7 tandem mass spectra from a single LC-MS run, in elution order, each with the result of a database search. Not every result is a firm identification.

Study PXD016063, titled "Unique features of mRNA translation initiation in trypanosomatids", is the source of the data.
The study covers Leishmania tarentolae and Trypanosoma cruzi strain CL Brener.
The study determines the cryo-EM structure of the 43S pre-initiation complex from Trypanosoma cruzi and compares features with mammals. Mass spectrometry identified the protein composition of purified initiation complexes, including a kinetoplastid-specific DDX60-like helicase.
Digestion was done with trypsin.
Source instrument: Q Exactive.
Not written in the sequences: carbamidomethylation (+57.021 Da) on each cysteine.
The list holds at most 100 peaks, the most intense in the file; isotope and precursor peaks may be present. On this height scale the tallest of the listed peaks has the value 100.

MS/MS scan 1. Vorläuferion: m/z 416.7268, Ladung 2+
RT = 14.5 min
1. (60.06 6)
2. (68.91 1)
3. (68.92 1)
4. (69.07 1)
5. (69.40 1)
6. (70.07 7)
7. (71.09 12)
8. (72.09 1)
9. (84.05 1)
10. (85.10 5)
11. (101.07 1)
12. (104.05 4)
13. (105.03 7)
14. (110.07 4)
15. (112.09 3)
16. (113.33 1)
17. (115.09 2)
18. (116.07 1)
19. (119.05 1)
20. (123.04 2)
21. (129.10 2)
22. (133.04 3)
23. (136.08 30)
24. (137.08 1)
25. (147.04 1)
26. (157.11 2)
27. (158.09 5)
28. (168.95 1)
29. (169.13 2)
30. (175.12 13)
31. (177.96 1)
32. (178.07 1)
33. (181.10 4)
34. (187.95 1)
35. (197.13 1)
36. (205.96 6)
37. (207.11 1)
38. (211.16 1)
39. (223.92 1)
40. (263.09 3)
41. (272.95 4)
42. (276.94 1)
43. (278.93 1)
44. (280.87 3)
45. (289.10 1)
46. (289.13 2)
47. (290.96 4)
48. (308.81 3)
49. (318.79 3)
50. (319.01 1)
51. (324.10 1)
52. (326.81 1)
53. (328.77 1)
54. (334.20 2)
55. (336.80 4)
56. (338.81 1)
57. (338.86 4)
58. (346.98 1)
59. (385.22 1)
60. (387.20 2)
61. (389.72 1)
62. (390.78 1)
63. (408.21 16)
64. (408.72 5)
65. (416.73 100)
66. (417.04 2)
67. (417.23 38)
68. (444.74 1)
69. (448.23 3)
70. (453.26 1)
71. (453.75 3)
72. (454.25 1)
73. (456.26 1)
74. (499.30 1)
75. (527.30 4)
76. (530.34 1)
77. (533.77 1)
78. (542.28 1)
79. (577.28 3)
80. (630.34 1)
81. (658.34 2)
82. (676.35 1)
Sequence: RVEAAMR
Match probability: 0.90
Competing matches: none found
Species: Trypanosoma cruzi
Observed mass: 831.439 Da
Peak labels:
immonium E-H2O: 84.05
immonium M: 104.05
immonium R-NH3: 112.09
y1-H2O: 157.11
y1-NH3: 158.09
y1: 175.12
y2-NH3: 289.13
b3: 385.22
p-NH3²⁺: 408.21
p-NH3²⁺+i: 408.72
p²⁺: 416.73
p²⁺+i: 417.23
y4: 448.23
b4: 456.26
a5: 499.30
b5: 527.30
y5: 577.28
a6: 630.34
b6: 658.34
y6: 676.35

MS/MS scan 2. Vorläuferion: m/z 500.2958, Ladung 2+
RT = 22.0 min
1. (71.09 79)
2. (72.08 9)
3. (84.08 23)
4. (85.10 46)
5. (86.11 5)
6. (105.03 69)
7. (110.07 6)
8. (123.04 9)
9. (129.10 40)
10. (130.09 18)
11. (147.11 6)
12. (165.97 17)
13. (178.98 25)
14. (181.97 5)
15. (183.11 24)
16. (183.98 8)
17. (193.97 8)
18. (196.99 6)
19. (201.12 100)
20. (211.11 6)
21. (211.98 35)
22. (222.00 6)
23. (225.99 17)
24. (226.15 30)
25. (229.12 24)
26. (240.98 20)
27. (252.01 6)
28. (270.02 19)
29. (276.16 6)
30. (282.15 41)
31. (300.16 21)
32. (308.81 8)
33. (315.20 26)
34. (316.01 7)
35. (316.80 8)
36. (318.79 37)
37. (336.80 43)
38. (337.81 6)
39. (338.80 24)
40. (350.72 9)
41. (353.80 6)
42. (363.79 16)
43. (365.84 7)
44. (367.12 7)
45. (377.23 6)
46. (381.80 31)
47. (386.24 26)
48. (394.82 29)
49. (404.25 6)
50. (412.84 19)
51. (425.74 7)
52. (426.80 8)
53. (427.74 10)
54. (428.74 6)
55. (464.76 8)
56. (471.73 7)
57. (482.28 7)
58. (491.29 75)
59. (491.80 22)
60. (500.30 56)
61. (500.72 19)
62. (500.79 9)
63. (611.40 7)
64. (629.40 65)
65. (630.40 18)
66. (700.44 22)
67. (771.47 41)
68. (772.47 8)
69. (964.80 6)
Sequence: not identified
Observed mass: 998.577 Da

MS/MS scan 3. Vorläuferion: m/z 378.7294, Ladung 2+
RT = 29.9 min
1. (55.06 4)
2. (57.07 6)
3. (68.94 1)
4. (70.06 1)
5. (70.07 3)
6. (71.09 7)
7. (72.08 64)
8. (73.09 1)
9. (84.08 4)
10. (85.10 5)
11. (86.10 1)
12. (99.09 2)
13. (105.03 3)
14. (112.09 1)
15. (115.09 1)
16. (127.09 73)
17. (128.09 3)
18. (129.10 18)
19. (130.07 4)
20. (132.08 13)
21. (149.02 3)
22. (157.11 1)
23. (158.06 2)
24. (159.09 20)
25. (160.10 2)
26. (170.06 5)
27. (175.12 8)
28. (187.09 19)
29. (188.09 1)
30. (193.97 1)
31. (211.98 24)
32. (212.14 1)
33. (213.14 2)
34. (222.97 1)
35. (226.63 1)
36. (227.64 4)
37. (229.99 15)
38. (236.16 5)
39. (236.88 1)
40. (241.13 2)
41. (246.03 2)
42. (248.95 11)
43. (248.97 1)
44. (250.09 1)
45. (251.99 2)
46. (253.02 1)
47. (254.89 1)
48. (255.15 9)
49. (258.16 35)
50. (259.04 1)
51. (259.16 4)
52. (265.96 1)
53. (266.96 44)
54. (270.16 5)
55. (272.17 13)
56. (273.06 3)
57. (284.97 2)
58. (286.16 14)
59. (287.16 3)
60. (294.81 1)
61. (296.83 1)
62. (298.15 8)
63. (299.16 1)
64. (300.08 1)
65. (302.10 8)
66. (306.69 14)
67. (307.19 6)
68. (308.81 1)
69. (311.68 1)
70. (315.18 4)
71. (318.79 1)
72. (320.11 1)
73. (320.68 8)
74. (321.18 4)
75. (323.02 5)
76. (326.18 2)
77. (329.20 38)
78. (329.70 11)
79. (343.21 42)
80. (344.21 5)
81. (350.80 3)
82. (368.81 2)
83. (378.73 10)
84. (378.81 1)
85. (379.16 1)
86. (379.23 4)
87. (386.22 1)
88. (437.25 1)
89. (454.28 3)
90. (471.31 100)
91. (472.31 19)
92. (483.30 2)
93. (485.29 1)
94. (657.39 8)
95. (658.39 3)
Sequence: no reliable match
Observed mass: 755.444 Da

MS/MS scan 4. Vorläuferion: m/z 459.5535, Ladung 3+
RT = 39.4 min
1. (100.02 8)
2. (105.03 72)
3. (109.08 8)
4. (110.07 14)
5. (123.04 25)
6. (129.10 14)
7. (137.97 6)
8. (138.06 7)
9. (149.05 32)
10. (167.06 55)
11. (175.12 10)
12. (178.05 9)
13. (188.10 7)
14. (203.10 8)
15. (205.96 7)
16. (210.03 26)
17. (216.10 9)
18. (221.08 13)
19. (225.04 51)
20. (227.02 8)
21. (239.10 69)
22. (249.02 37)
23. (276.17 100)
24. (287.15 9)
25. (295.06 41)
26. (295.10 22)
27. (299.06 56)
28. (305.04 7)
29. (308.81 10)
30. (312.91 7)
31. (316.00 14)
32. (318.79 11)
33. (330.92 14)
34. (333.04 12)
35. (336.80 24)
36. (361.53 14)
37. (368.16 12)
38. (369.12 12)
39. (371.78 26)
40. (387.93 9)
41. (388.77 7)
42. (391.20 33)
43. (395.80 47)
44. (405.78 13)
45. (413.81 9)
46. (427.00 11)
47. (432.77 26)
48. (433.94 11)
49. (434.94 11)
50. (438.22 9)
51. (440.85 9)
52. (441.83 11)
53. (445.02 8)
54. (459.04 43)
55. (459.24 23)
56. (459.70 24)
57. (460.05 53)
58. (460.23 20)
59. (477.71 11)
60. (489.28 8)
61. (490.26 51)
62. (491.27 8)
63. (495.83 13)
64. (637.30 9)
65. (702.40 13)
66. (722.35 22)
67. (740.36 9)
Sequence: TEHLTSAM[Oxidation]VDTR
Match probability: 0.99
Competing matches: none found
Species: Trypanosoma cruzi
Observed mass: 1375.639 Da
Peak labels:
immonium H: 110.07
y1: 175.12
a2: 203.10
y2: 276.17
b3: 368.16
y3: 391.20
p-CH4SO³⁺: 438.22
y4: 490.26
y4+i: 491.27
y5: 637.30
b7-H2O: 722.35
b7: 740.36

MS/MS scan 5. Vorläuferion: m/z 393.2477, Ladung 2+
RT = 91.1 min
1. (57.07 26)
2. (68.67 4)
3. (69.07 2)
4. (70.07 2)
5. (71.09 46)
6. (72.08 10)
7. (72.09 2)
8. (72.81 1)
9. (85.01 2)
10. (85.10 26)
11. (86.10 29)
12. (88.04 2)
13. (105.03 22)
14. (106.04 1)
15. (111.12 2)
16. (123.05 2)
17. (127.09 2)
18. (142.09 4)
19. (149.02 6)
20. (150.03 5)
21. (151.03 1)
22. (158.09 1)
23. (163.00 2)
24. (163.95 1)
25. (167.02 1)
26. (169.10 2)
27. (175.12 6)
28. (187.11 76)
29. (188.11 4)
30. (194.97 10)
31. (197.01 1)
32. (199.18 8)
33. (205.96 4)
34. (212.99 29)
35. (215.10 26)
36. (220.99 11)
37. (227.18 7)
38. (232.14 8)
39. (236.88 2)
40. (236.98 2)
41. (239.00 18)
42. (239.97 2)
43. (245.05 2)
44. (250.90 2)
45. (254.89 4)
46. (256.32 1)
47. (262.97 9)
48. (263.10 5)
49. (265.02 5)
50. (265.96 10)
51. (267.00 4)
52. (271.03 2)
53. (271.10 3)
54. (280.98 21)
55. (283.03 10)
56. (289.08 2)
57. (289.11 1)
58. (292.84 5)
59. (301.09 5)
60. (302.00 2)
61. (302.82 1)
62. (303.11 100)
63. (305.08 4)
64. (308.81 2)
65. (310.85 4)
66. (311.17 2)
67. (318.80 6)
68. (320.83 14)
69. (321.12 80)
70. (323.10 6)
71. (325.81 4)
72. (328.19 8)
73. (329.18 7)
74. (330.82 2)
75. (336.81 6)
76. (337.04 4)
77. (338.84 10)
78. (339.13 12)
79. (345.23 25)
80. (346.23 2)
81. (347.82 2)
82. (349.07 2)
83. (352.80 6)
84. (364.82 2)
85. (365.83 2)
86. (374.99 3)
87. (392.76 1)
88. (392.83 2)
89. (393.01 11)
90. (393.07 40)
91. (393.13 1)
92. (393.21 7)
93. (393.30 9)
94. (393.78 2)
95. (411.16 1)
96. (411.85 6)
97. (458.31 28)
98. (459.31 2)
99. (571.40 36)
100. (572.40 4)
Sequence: DVLLLGR
Match probability: 0.55
Competing matches: none found
Observed mass: 784.481 Da
Peak labels:
immonium V: 72.08
immonium L/I: 86.10
a1: 88.04
y1-NH3: 158.09
y1: 175.12
a2: 187.11
a2+i: 188.11
b2: 215.10
y2: 232.14
b3: 328.19
y3: 345.23
y3+i: 346.23
y4: 458.31
y4+i: 459.31
y5: 571.40
y5+i: 572.40

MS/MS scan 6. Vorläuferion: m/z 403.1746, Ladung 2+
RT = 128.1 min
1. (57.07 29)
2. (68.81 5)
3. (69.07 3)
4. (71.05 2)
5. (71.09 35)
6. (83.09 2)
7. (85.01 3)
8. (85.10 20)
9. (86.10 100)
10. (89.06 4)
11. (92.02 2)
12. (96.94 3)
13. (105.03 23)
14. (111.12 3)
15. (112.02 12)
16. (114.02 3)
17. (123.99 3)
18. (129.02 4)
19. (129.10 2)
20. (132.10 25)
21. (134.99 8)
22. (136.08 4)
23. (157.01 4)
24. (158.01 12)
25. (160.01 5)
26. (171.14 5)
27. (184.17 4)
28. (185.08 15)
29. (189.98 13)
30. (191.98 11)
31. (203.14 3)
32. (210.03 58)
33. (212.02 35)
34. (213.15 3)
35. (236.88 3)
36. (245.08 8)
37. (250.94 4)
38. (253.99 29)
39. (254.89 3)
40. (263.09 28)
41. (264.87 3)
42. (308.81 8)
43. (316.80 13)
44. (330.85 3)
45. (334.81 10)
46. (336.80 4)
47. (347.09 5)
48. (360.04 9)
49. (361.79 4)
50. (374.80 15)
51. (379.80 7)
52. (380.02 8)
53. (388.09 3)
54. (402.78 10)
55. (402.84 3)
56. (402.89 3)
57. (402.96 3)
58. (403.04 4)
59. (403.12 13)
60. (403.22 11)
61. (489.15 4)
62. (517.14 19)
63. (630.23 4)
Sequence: unknown
Observed mass: 804.335 Da

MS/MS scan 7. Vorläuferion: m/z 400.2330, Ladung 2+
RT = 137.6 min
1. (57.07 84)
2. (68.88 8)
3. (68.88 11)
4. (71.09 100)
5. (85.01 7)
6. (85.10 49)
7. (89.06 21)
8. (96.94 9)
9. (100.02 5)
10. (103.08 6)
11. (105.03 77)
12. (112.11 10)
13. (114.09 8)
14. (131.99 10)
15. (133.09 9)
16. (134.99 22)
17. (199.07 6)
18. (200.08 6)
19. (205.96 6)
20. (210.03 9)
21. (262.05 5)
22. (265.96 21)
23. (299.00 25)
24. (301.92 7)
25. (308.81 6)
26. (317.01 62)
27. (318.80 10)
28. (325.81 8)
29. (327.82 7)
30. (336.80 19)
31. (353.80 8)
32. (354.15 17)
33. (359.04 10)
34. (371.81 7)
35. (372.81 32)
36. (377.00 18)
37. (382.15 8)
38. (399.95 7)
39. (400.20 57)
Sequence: no peptide assigned
Observed mass: 798.451 Da